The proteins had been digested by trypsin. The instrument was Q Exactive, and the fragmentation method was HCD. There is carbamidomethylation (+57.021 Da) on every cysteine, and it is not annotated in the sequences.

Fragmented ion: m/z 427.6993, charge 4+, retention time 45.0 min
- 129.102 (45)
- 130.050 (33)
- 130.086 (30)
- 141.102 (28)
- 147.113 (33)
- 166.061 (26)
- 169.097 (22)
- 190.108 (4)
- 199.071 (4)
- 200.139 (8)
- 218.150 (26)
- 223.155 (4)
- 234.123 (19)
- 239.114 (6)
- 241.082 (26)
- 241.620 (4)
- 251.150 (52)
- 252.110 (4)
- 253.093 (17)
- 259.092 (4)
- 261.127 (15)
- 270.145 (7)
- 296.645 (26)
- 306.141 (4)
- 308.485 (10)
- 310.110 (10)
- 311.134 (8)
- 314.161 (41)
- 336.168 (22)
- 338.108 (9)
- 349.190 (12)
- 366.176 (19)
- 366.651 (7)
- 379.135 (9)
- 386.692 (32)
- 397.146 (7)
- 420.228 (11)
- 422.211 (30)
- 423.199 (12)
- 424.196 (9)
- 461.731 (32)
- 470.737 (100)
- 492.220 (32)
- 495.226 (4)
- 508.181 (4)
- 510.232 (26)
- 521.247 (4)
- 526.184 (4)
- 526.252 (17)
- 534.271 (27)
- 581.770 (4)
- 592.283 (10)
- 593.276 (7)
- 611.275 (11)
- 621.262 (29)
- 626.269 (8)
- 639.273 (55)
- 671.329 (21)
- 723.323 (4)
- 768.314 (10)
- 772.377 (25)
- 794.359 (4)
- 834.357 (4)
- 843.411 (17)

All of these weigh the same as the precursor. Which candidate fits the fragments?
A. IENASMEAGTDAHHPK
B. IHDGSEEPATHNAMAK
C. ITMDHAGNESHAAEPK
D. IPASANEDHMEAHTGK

Select B (IHDGSEEPATHNAMAK). Matched b and y ions by option: 1 for A, 19 for B, 1 for C and 1 for D.

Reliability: 0.99
Fragment assignments:
- 129.102: y1-H2O
- 130.086: y1-NH3
- 141.102: internal-PA-CO
- 147.113: y1
- 169.097: internal-PA
- 200.139: y2-H2O
- 218.150: y2
- 223.155: a2
- 239.114: internal-TH
- 241.082: internal-EE-H2O
- 251.150: b2
- 252.110: internal-HN
- 253.093: internal-HD
- 259.092: internal-EE
- 270.145: internal-PAT
- 311.134: b6-H2O(2+)
- 314.161: y9(3+)
- 336.168: y6(2+)
- 349.190: y3
- 366.176: b3
- 386.692: y7(2+)
- 397.146: internal-HDGS
- 420.228: y4
- 422.211: y8(2+)
- 423.199: b4
- 424.196: internal-ATHN
- 461.731: y9-H2O(2+)
- 470.737: y9(2+)
- 492.220: b5-H2O
- 510.232: b5
- 521.247: internal-PATHN
- 526.252: y10-H2O(2+)
- 534.271: y5
- 592.283: internal-PATHNA
- 611.275: a6
- 621.262: b6-H2O
- 639.273: b6
- 671.329: y6
- 768.314: b7
- 772.377: y7
- 843.411: y8